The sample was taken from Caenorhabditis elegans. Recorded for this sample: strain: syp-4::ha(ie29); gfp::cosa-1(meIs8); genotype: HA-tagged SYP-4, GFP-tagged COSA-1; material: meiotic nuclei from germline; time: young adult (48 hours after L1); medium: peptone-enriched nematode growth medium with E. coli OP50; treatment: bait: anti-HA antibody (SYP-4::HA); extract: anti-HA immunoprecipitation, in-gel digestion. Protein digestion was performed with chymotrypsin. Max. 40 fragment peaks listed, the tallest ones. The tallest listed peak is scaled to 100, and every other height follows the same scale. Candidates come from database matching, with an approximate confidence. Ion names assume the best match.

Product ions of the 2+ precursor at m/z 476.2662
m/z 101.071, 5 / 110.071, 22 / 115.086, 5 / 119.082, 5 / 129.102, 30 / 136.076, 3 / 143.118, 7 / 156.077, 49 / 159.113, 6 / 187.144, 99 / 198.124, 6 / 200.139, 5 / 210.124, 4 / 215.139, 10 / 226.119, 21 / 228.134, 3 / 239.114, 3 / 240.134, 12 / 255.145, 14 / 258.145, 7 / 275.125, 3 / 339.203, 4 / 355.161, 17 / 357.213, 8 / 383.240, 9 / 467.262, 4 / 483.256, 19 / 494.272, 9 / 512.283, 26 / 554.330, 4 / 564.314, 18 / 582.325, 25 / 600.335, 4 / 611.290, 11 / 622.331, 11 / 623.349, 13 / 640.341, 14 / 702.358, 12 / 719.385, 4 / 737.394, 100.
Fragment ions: y1 = 156.077 | y2 = 255.145 | y3 = 383.240 | y4 = 512.283 | y5 = 640.341 | y6 = 737.394 | b2 = 215.139 | y4-H2O = 494.272 | y5-H2O = 622.331 | y6-H2O = 719.385 | a2 = 187.144 | p-H2O++ = 467.262 | int PQ-CO = 198.124 | int PQ = 226.119 | int EK-H2O = 240.134 | int EK = 258.145 | int LPQ = 339.203 | int PQE = 355.161 | int EKV = 357.213 | int PQEK = 483.256 | int PQEKV = 582.325 | imm. Q = 101.071 | imm. H = 110.071
Possible peptides:
1) TLPQEKVH (99%)
PTMs: none; Molecular formula: C42H70N12O13; Monoisotopic mass: 950.5185 Da; Protein match: Reticulon-like protein (ret-1, G5EDI2); Location: 3185-3192; Observed mass: 950.518 Da; Cleavage: one end was not made by the enzyme; Order taken from the database: T1-L2